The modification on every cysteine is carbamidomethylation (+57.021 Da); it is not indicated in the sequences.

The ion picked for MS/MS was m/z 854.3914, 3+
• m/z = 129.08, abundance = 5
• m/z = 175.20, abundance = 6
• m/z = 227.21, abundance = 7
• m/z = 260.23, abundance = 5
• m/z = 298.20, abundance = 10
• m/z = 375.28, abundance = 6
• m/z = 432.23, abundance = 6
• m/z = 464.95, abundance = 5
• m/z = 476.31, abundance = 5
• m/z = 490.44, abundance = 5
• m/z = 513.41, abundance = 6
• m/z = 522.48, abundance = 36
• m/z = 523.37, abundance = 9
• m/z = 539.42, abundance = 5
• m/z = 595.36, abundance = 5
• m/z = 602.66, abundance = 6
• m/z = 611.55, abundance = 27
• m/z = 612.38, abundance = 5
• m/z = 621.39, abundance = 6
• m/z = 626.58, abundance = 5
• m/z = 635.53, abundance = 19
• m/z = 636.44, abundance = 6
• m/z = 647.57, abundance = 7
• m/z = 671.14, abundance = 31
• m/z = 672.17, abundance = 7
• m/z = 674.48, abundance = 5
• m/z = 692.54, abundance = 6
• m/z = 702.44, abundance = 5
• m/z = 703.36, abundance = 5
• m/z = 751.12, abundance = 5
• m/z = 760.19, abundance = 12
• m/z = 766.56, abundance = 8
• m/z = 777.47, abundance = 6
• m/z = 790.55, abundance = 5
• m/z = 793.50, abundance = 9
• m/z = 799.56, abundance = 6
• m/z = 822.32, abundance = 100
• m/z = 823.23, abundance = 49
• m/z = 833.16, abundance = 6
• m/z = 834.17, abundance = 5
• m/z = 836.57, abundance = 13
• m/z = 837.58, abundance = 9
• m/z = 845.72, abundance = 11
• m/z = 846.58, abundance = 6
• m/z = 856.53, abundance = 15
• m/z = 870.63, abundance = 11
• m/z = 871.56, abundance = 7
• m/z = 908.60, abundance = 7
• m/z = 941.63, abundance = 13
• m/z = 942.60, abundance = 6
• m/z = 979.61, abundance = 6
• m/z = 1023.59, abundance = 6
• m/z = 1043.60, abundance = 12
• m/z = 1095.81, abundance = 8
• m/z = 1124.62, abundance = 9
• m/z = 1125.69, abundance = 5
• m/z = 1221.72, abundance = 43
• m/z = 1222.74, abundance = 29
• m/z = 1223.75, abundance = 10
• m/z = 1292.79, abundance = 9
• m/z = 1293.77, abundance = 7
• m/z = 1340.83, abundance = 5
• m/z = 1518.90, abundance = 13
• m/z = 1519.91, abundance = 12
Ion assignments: y1 at 175.20 | y3 at 375.28 | y4 at 432.23 | y6 at 692.54 | y7 at 793.50 | y8 at 908.60 | y9 at 1023.59 | y10 at 1124.62 | y11 at 1221.72 | y11++ at 611.55 | y12 at 1292.79 | y14 at 1518.90 | y14++ at 760.19 | b8++ at 464.95 | b9 at 1043.60 | b9++ at 522.48 | b11++ at 635.53 | b12 at 1340.83 | b12++ at 671.14 | y6-H2O at 674.48 | y13-H2O++ at 702.44 | y14-H2O++ at 751.12 | b2-H2O at 227.21 | b11-H2O++ at 626.58 | y10 isotope at 1125.69 | y11 isotope at 1222.74 | y12 isotope at 1293.77 | y14 isotope at 1519.91
Proposed peptide: M[+15.9949]PKPFSHSDPEAPTDDTFLGAER [0.99]
Theoretical neutral mass: 2560.1540 Da; Share of listed intensity explained: 47%; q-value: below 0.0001; Protein match: Poly(ADP-ribose) polymerase and DNA-Ligase Zn-finger region domain-containing protein (TGME49_293510, A0A125YUF2); Residues: 152-174; Residues the ladder does not order: M1-S8, P10-E11, F18-L19, A21-E22

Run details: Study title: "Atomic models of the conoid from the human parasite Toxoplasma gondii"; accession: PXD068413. The sample material stems from Toxoplasma gondii. Digestion of the proteins employed trypsin. Measurements were performed with Orbitrap Eclipse as the instrument. Fragment m/z values are accurate only to about 0.5.